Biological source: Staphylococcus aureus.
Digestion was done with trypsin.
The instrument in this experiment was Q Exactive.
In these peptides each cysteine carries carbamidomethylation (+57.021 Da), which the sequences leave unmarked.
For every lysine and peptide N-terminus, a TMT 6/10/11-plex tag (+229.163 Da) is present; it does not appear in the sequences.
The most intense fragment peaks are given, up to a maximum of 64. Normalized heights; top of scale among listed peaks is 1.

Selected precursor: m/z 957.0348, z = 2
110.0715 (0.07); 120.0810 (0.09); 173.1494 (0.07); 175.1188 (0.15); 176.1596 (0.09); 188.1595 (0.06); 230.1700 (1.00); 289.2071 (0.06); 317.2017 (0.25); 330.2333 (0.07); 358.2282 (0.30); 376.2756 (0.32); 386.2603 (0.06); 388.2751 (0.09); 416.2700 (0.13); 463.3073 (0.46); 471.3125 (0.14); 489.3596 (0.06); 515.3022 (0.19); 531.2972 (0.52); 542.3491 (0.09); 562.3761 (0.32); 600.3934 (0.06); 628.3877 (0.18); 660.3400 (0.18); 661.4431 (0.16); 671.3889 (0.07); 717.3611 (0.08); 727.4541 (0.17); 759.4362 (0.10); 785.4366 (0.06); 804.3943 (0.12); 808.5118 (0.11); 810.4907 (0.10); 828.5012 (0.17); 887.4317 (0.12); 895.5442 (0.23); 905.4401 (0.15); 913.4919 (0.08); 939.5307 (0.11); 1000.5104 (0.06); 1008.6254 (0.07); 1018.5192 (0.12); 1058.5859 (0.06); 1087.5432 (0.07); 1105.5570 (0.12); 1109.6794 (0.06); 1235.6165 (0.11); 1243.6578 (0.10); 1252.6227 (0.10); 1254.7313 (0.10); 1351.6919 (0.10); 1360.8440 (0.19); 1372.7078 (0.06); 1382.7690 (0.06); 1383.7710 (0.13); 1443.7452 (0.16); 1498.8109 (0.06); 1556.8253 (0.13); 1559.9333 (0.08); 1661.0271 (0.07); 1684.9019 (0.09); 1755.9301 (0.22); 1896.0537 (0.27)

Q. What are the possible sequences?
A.
- SVDEGSTISFVVSK | 99%

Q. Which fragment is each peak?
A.
120.0810	F immonium
230.1700	tag ion
289.2071	a(1)
317.2017	b(1)
376.2756	y(1)
388.2751	a(2)
416.2700	b(2)
463.3073	y(2)
531.2972	b(3)
562.3761	y(3)
660.3400	b(4)
661.4431	y(4)
717.3611	b(5)
804.3943	b(6)
808.5118	y(5)
887.4317	b(7)-H2O
895.5442	y(6)
905.4401	b(7)
1000.5104	b(8)-H2O
1008.6254	y(7)
1018.5192	b(8)
1087.5432	b(9)-H2O
1105.5570	b(9)
1109.6794	y(8)
1252.6227	b(10)
1351.6919	b(11)
1382.7690	y(11)

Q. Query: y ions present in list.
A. y1, y2, y3, y4, y5, y6, y7, y8 and y11.

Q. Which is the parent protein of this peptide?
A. Serine/threonine-protein kinase PrkC (prkC, A0A0U1MJC3), residues 562 to 575; it is shared, with other genes numbering 7.